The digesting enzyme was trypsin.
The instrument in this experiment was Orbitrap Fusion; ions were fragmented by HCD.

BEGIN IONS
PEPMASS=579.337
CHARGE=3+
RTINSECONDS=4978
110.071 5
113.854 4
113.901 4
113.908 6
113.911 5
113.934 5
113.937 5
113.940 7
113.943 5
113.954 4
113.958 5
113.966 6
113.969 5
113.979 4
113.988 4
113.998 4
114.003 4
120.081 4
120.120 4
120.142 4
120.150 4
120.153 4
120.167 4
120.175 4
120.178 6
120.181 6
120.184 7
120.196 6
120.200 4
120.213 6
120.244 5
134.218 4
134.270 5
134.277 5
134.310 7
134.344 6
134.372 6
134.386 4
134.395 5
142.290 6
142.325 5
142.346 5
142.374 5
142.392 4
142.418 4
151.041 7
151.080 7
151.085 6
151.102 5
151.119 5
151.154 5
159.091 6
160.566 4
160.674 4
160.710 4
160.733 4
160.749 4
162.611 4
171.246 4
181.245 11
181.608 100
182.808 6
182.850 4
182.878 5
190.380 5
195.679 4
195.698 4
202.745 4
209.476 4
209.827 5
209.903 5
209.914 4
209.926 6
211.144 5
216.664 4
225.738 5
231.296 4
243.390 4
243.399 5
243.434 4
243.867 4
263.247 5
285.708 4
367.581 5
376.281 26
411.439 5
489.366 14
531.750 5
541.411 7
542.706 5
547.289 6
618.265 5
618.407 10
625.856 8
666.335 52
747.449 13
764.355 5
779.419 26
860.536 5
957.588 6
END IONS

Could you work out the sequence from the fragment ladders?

The precursor ion at m/z 579.337 carries charge 3+, so its neutral mass is 1734.989 Da.

For the y series, read from the C-terminus and start from water plus a proton (19.018):
y1 376.281: +357.263 = K(+229.16)
y2 489.366: +113.085 = L/I
y3 618.407: +129.041 = E
y4 747.449: +129.042 = E
y5 860.536: +113.087 = L/I
y6 957.588: +97.052 = P
What remains between the final y ion and the whole peptide (MH+)? 778.41 = unidentified residues

Reading the b ions from the N-terminus, with a proton (1.007) as the start:
b ion 666.335: +665.328 = unidentified residues
b ion 779.419: +113.084 = L/I

So far the sequence reads [gap 665.328]LPLEELK(tmt), with masses in place of the unread parts. Leu and Ile weigh the same, so both are written L.

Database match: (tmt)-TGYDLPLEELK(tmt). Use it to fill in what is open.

665.328 Da is (tmt)-TGYD, whose residues add up to 665.322.
The peptide's calculated mass is 1734.981 Da.

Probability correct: 99%
Fragment assignments:
y1: 376.28
y2: 489.37
y3: 618.41
y4: 747.45
y5: 860.54
y6: 957.59
b4: 666.34
b5: 779.42